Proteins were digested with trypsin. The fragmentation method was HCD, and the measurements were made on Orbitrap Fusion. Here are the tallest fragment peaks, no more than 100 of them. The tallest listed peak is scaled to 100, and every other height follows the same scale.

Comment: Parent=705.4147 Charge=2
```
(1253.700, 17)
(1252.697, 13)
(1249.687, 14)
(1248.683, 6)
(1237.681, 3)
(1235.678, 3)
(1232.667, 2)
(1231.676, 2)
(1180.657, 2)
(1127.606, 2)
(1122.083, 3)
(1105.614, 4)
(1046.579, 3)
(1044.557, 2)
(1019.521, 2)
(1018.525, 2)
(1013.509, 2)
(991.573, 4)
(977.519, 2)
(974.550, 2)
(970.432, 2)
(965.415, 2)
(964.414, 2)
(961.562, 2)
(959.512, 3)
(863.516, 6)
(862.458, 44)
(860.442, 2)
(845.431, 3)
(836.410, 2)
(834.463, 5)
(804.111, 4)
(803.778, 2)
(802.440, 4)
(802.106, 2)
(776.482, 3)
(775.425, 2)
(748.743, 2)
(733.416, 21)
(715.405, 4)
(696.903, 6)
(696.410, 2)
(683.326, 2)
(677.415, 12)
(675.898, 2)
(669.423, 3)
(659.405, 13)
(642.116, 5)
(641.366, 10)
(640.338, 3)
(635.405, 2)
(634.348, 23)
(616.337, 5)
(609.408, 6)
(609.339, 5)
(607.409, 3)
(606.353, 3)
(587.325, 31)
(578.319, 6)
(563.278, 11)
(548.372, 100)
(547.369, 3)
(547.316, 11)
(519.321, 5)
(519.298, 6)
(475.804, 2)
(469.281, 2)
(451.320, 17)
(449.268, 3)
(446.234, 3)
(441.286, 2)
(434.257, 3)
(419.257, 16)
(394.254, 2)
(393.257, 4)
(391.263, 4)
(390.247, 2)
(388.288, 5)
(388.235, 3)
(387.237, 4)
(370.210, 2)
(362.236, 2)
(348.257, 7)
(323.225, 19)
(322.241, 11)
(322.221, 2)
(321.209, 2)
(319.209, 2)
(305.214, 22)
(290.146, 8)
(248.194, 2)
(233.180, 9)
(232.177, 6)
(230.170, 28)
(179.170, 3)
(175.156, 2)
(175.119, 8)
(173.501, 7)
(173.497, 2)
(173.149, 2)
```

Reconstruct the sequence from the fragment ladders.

Precursor m/z 705.4147, charge 2+, neutral mass 1408.815 Da.

y ladder, starting at 19.018 for water plus a proton, read from the C-terminus:
y1 451.320: +432.302 = K(+304.21)
y2 548.372: +97.052 = P
y3 677.415: +129.043 = E
y4 776.482: +99.067 = V
y5 863.516: +87.034 = S
y6 991.573: +128.057 = Q
Interval from the last y ion to the full peptide (MH+): 418.25 = N with the terminal +304.21

b fragments, read from the N-terminus, starting with one proton (1.007):
b1 419.257: +418.250 = N with the terminal +304.21
b2 547.316: +128.059 = Q
b3 634.348: +87.032 = S
b4 733.416: +99.068 = V
b5 862.458: +129.042 = E
b6 959.512: +97.054 = P
From the final b ion to the full peptide (MH+, water subtracted): 432.30 = K(+304.21)

Calculated mass 1408.817 Da; matched peptide [TMTpro]-NQSVEPK[TMTpro].

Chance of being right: 99%
Assigned peaks: 548.372 [y2] | 862.458 [b5] | 634.348 [b3] | 305.214 [intact tag] | 733.416 [b4] | 451.320 [y1] | 419.257 [b1] | 659.405 [y3-18] | 677.415 [y3] | 547.316 [b2] | 696.903 [parent-17^2] | 863.516 [y5] | 834.463 [a5] | 616.337 [b3-18] | 519.321 [a2] | 715.405 [b4-18] | 991.573 [y6] | 391.263 [a1] | 776.482 [y4] | 959.512 [b6] | 606.353 [a3] | 845.431 [b5-17] | 696.410 [parent-18^2] | 974.550 [y6-17]